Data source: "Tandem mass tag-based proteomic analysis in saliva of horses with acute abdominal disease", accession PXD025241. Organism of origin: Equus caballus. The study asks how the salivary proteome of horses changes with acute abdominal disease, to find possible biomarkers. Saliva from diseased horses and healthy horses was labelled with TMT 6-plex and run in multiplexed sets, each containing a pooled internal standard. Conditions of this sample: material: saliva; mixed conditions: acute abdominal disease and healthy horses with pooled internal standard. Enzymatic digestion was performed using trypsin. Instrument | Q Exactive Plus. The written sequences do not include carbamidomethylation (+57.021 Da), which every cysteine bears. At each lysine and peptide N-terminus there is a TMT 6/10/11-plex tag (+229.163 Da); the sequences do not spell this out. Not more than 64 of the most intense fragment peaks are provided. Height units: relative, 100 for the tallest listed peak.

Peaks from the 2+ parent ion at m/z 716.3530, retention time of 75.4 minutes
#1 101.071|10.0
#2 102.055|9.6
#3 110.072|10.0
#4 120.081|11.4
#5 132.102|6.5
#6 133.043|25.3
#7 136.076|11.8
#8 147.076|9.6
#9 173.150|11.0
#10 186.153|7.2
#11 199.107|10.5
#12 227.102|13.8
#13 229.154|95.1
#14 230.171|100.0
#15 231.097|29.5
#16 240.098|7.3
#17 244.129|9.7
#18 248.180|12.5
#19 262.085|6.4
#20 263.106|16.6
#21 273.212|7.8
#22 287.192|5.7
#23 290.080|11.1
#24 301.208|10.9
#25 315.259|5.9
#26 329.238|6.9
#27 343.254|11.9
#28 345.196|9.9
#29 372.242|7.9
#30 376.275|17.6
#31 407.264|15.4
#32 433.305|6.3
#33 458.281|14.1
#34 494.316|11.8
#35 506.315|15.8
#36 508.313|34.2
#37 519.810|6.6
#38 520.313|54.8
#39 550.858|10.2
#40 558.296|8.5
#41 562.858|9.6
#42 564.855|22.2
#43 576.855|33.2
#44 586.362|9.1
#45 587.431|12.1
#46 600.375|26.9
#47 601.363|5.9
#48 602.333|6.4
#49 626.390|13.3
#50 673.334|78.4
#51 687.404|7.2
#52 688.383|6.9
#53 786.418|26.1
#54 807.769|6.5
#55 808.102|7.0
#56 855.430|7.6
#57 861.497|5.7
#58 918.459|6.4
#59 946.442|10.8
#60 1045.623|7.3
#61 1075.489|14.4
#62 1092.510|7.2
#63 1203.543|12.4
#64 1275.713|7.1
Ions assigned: 132.102 y1, 229.154 y2, 301.208 b1, 372.242 b2, 673.334 b5, 786.418 b6, 946.442 b7, 1075.489 b8, 1203.543 b9, 273.212 a1, 918.459 a7, 101.071 imm(Q), 102.055 imm(E), 133.043 imm(C(cam)), 230.171 whole tag
ID: AAGEDICEQPL, firm, 99%
Modifications: only the fixed ones
Elemental formula: C57[13C]4H99N14[15N]O22S
Monoisotopic mass: 1430.6914 Da
Matched intensity: 41%
Bonds covered: 8 of 10
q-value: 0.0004
Organism: Equus caballus
Specificity: one end was not made by the enzyme
Stretches of unproven order: G3-D5